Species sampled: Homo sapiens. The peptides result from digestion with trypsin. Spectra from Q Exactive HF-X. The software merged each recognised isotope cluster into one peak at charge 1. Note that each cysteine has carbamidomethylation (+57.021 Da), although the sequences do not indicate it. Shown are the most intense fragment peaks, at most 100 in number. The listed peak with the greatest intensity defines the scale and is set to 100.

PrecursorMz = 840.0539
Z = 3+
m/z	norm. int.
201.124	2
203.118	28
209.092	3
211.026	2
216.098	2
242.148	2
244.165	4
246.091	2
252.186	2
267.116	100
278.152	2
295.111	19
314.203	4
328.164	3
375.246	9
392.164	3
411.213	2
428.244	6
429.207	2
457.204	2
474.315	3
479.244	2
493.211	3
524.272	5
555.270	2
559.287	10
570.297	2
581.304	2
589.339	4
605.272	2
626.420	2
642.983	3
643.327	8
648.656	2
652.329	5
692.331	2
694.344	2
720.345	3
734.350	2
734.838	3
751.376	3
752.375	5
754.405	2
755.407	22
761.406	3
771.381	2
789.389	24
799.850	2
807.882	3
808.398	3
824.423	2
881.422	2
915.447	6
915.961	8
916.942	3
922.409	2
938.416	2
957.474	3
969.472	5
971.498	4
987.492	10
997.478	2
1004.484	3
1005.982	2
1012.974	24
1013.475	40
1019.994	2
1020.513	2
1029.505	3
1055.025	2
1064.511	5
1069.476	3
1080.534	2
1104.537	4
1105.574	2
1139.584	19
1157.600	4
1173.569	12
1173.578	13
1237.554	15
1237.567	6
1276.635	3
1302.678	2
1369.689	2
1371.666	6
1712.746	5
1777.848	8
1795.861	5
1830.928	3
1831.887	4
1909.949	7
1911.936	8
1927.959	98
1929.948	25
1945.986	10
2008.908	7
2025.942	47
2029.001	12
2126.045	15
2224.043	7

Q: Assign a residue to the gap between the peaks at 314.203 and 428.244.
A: Measured gap 114.041 versus residue mass 114.043: a match to asparagine (N).

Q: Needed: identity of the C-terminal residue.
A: Lysine, i.e. K.

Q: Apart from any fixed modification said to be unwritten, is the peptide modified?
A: Yes, oxidation on M1, phosphorylation on S15 and a SILAC label on K21.

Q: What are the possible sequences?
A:
- M(ox)FPTPPSLEQHPAFS(ph)PVMNYK(+4) [99%]

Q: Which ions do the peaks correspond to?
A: 201.124 (internal SL) | 246.091 (internal MN) | 267.116 (a2) | 295.111 (b2) | 314.203 (y2) | 328.164 (b3-CH4SO) | 392.164 (b3) | 411.213 (y3-NH3) | 428.244 (y3) | 493.211 (b4) | 524.272 (internal PPSLE) | 559.287 (y4) | 570.297 (y10-H3PO4++) | 605.272 (internal PVMNY) | 652.329 (internal PPSLEQ) | 755.407 (y6) | 824.423 (y7-H3PO4) | 915.961 (y16-H3PO4++) | 922.409 (y7) | 971.498 (y8-H3PO4) | 1004.484 (y17-H2O++) | 1013.475 (y17++) | 1069.476 (y8) | 1080.534 (b10-CH4SO) | 1139.584 (y10-H3PO4) | 1237.567 (y10) | 1276.635 (y11-H3PO4) | 1830.928 (y16-H3PO4) | 1927.959 (y17-H3PO4) | 2008.908 (y17-NH3) | 2025.942 (y17) | 2029.001 (y18-H3PO4) | 2126.045 (y19-H3PO4) | 2224.043 (y19)

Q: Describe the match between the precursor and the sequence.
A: Referenced to the computed m/z of 840.0543, the error is -0.5 ppm.

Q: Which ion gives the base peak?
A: m/z 267.116: a2, the first 2 residues (MF), charge 1+, minus CO.

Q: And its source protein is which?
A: Mediator of RNA polymerase II transcription subunit 13-like (MED13L, Q71F56), residues 864 to 884.

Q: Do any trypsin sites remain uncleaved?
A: No missed sites.